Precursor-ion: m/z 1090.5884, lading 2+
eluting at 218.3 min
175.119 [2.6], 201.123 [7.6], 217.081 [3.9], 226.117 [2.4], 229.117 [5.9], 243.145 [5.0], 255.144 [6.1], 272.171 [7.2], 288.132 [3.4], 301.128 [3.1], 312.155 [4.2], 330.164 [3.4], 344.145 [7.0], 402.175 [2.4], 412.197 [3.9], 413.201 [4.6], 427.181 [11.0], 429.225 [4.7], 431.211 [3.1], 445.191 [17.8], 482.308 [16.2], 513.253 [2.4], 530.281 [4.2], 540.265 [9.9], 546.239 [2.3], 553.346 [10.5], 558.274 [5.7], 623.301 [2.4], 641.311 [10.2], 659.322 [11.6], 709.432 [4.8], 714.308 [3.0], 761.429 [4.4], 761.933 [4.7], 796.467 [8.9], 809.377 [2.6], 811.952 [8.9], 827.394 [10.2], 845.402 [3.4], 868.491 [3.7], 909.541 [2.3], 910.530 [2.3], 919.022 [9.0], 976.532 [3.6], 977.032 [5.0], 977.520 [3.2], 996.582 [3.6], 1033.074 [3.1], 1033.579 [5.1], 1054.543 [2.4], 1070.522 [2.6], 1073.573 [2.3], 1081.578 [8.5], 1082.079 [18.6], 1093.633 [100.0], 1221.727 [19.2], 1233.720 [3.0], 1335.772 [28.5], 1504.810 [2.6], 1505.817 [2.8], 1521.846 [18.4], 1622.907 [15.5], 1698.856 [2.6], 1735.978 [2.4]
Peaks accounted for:
y1	175.119
y2	272.171
y4	482.308
y5	553.346
y7	709.432
y8	796.467
y9	909.541
y10	996.582
y11	1093.633
y12	1221.727
y13	1335.772
y14	1521.846
y14++	761.429
y15	1622.907
y15++	811.952
y16	1735.978
y16++	868.491
y17++	919.022
y18++	976.532
y19++	1033.074
b2	229.117
b3	344.145
b4	445.191
b5	558.274
b6	659.322
b7	845.402
b16	1698.856
y2-NH3	255.144
y14-NH3	1504.810
b4-H2O	427.181
b5-H2O	540.265
b6-H2O	641.311
b7-H2O	827.394
b9-NH3	1070.522
a2	201.123
a5	530.281
precursor-H2O++	1081.578
precursor-NH3++	1082.079
int. DT	217.081
int. NK	243.145
int. TW	288.132
int. WN	301.128
int. IDT-H2O	312.155
int. IDT	330.164
int. TWN	402.175
int. WNK	429.225
int. DTLT	431.211
y14++ M+1	761.933
y18++ M+1	977.032
y19++ M+1	1033.579
y14-NH3 M+1	1505.817
Likeliest peptide: DIDTLTWNKPSLSGVAPLPR
Probability: 99%
Close rivals: nothing close
Formula: C98H158N26O30 | Theoretical neutral mass: 2179.1637 Da | Precursor error: -0.7 ppm | Cleavages seen: 17 of 19 | Source protein: Host cell factor 1 (HCFC1, P51610) | Residues: 236-255 | Taxon: Homo sapiens | Neutral mass: 2179.162 Da

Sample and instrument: Organism: Homo sapiens. Sample details: strain: K562; treatment: none (nuclear proteome); extract: nuclear extract, FASP digest; method: label-free, SAX fractionation; fraction: SAX pH 8. Fragmentation | HCD.